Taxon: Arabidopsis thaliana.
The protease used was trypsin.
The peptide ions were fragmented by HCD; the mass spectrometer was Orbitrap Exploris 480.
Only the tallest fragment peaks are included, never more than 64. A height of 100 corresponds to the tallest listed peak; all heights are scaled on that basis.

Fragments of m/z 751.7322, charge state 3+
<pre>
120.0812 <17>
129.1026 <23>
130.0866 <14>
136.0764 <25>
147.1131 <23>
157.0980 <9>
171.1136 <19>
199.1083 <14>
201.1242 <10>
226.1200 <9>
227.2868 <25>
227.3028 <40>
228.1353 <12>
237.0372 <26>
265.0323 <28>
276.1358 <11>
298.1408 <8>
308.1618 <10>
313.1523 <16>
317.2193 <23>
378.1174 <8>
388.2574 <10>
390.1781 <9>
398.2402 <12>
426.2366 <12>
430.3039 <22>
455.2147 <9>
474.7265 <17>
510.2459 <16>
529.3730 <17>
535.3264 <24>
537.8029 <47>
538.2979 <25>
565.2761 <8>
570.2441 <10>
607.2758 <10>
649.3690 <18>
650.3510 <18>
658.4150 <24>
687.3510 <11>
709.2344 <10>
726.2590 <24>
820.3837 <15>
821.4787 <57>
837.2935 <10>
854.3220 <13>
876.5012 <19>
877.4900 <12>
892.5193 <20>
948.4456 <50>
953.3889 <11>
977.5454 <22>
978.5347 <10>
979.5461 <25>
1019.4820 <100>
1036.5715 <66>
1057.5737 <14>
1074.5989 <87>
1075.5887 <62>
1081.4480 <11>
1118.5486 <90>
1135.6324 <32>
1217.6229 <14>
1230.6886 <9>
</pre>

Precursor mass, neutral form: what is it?
A neutral mass of 2252.175 Da follows from (m/z − 1.00728) × 3.

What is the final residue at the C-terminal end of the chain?
The residue is lysine (K).

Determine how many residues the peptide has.
Length: 21 residues.

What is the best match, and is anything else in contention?
#1 (-17.03)-QTLEDIHQAVVGSAYEVIGLK (0.99)

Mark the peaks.
b9 = 1019.48, b10 = 1118.55, y10 = 1036.57, y7 = 821.48, b8 = 948.45, y11 = 1135.63, y9 = 979.55, Imm-Y = 136.08, y6 = 658.42, y1-H2O = 129.10, y1 = 147.11, y3 = 317.22, y4 = 430.30, y8 = 892.52, internal AV = 171.11, y5 = 529.37, b8²⁺ = 474.73, b9²⁺ = 510.25, b7 = 820.38, y1-NH3 = 130.09, b11 = 1217.62, internal QAVV = 398.24, b3-H2O = 308.16, b5 = 570.24, b4 = 455.21, internal VG = 157.10

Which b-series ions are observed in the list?
b4, b5, b7, b8, b9, b10 and b11.

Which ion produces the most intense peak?
It is b9 at m/z 1019.4820: the first 9 residues (QTLEDIHQA), charge 1+.

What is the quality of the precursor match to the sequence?
Theoretical m/z 751.7302; mass error +2.6 ppm.